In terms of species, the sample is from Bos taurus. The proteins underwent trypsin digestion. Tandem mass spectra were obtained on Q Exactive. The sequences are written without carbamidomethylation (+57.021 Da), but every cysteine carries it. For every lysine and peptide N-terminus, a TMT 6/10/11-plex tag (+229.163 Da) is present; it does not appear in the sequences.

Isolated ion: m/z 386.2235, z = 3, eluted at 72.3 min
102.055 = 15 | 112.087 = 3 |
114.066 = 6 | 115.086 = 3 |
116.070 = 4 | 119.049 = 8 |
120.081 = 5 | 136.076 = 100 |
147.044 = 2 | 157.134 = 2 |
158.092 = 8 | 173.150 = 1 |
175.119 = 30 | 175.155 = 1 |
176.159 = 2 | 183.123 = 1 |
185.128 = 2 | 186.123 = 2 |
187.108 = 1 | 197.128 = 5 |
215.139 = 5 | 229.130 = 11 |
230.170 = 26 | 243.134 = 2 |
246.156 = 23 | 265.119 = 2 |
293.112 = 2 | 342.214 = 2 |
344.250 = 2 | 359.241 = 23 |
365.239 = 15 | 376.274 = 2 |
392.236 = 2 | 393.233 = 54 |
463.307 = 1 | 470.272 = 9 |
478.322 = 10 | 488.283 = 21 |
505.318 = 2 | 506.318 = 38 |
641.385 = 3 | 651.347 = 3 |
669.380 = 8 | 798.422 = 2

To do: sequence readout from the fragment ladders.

Precursor at m/z 386.2235 and 3+, hence neutral mass 1155.649 Da.

The y-ion series, read from the C-terminus, with a start of 19.018 (water plus a proton):
y1 175.119: +156.101 = R
y2 246.156: +71.037 = A
y3 359.241: +113.085 = L/I
y4 488.283: +129.042 = E
y5 651.347: +163.064 = Y
The last y ion falls 505.31 short of MH+, which corresponds to maybe L/I + Y, after taking off the terminal +229.16; order not shown

Starting from a proton (1.007), the b series reads from the N-terminus:
b1 393.233: +392.226 = Y with the terminal +229.16
b2 506.318: +113.085 = L/I
b3 669.380: +163.062 = Y
b4 798.422: +129.042 = E
Last b ion to MH+ minus water: 340.22 = an unresolved gap

The matched peptide reads YLYEIAR and has a calculated mass of 1155.649 Da. The mass differences alone cannot distinguish L from I.

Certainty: 0.99
Fragment ions: E immonium (102.055); R-NH3 immonium (112.087); Y immonium (136.076); internal-IA-CO (157.134); y(1)-NH3 (158.092); y(1) (175.119); internal-IA (185.128); internal-EI-CO (215.139); y(2)-NH3 (229.130); intact tag (230.170); internal-EI (243.134); y(2) (246.156); internal-YE-CO (265.119); internal-YE (293.112); y(3)-NH3 (342.214); y(3) (359.241); a(1) (365.239); b(1) (393.233); y(4)-H2O (470.272); a(2) (478.322); y(4) (488.283); b(2) (506.318); a(3) (641.385); y(5) (651.347); b(3) (669.380); b(4) (798.422)